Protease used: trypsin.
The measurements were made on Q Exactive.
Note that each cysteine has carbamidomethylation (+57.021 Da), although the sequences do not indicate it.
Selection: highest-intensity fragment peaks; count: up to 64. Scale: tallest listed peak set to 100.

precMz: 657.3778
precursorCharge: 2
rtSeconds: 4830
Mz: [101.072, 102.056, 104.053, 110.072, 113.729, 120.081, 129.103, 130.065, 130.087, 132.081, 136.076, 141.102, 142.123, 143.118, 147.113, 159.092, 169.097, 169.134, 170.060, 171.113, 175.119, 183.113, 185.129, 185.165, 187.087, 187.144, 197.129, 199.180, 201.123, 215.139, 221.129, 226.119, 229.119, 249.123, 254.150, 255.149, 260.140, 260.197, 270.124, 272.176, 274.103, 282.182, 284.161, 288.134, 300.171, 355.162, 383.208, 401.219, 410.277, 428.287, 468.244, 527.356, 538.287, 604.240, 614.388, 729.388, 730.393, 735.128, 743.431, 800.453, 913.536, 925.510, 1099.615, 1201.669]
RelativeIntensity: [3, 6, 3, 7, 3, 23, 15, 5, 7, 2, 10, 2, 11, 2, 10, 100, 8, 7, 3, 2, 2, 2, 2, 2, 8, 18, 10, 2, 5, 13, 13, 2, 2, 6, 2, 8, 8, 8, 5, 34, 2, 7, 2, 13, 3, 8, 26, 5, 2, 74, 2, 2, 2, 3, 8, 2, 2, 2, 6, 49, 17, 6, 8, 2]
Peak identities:
- y1 +K, 147.113
- y2 +L, 260.197
- y4 +PA, 428.287
- y5 +V, 527.356
- y6 +S, 614.388
- y7 +E, 743.431
- y8 +G, 800.453
- y9 +I, 913.536
- y10 +W, 1099.615
- b2 +IT, 215.139
- b3 +W, 401.219
- y1-H2O, 129.103
- y1-NH3, 130.087
- y4-H2O, 410.277
- b2-H2O, 197.129
- b3-H2O, 383.208
- a2, 187.144
- internal PA-CO, 141.102
- internal IG-CO, 143.118
- internal PA, 169.097
- internal IG, 171.113
- internal AL, 185.129
- internal TW-CO, 260.140
- internal TW-H2O, 270.124
- internal WI-CO, 272.176
- internal GES, 274.103
- internal PAL, 282.182
- internal SVP, 284.161
- internal TW, 288.134
- internal WI, 300.171
- immonium E, 102.056
- immonium W, 159.092
Proposed sequence: ITWIGESVPALK (prob. 0.99)
Mods: none
Monoisotopic mass: 1312.7391 Da
Mass error: +1.5 ppm
Intensity explained: 75%
Bonds covered: 9 of 11
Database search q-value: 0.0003
Peptide ends: one end was not made by the enzyme
Order not shown by the fragments: I1-T2, P9-A10